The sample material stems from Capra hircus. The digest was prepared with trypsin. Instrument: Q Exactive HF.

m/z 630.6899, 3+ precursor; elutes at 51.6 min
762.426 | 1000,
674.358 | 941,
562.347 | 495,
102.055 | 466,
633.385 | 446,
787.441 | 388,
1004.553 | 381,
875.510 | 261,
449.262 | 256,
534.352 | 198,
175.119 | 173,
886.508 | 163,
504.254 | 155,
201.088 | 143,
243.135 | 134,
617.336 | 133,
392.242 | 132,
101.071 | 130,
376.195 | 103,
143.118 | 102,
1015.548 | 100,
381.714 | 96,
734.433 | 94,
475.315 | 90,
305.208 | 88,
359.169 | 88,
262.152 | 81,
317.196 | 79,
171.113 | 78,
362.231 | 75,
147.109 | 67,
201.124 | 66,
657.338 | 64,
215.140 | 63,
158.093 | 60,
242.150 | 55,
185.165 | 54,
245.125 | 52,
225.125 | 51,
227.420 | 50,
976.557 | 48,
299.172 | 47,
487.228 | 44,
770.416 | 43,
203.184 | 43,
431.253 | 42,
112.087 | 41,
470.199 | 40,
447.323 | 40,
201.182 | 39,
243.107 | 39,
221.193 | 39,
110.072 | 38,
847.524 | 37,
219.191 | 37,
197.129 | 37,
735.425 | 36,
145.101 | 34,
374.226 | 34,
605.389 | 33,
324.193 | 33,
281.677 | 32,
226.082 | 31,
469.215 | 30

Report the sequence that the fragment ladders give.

Taking the precursor at m/z 630.6899 with its charge of 3+, we get a neutral mass of 1889.048 Da.

y series, reading in from the C-terminus, initial value water plus a proton (19.018):
y1 175.119: +156.101 = R
y2 262.152: +87.033 = S
y3 376.195: +114.043 = N
y4 504.254: +128.059 = Q
y5 617.336: +113.082 = L/I
y6 674.358: +57.022 = G
y7 787.441: +113.083 = L/I
y8 886.508: +99.067 = V
y9 1015.548: +129.040 = E
Between the last y ion and the whole peptide (MH+): 874.51 = a gap, left open

Beginning at a proton (1.007), read the b ions from the N-terminus:
b1 392.242: +391.235 = S with the terminal +304.21
b2 449.262: +57.020 = G
b3 562.347: +113.085 = L/I
b4 633.385: +71.038 = A
b5 762.426: +129.041 = E
b6 875.510: +113.084 = L/I
b7 1004.553: +129.043 = E

The matched sequence, (itraq8)-SGIAELEVLGLQNSR, has a theoretical mass of 1889.052 Da. Note that the steps do not separate L from I.

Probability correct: 0.99
Assigned peaks: 101.071: Imm-Q | 102.055: Imm-E | 112.087: Imm-R-NH3 | 143.118: int(GI-CO) | 158.093: y1-NH3 | 171.113: int(GI) | 175.119: y1 | 201.088: int(AE) | 215.140: int(EL-CO) | 242.150: int(LQ) | 243.107: int(QN) | 243.135: int(EL) | 245.125: y2-NH3 | 262.152: y2 | 299.172: int(GLQ) | 359.169: y3-NH3 | 376.195: y3 | 392.242: b1 | 431.253: b2-H2O | 449.262: b2 | 487.228: y4-NH3 | 504.254: y4 | 534.352: a3 | 562.347: b3 | 605.389: a4 | 617.336: y5 | 633.385: b4 | 657.338: y6-NH3 | 674.358: y6 | 734.433: a5 | 762.426: b5 | 770.416: y7-NH3 | 787.441: y7 | 875.510: b6 | 886.508: y8 | 976.557: a7 | 1004.553: b7 | 1015.548: y9